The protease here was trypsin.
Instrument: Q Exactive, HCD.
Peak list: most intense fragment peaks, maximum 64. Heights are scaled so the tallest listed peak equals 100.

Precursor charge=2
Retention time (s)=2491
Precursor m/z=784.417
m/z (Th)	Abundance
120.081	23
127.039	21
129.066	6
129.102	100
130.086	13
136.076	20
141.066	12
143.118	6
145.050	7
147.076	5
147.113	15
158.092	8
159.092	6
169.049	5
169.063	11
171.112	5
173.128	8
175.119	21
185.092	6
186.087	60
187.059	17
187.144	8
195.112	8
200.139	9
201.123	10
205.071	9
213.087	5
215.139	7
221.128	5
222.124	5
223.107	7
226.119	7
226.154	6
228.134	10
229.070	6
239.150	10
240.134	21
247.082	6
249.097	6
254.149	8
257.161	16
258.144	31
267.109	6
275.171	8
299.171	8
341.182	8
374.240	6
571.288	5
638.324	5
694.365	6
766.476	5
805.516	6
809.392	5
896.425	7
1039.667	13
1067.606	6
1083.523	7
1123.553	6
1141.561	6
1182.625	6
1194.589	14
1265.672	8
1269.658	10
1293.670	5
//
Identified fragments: 147.11 -> y1 +K | 275.17 -> y2 +Q | 374.24 -> y3 +V | 1067.61 -> y8 | 1182.63 -> y9 +D | 1269.66 -> y10 +S | 186.09 -> b2 +AN | 299.17 -> b3 +L | 1194.59 -> b10 | 129.10 -> y1-18 | 130.09 -> y1-17 | 257.16 -> y2-18 | 258.14 -> y2-17 | 169.06 -> b2-17 | 638.32 -> b11-18(2+) | 158.09 -> a2 | 120.08 -> imm F
ID: ANLSDFDRFKVQK
Certainty: secure, 99%
Close rivals: none found
Modifications: none
Molecular formula: C70H110N20O21
Monoisotopic mass: 1566.8154 Da
Explained intensity: 47%
Bonds covered: 7 of 12
Residues whose order the peaks leave open: A1-N2, F6-K10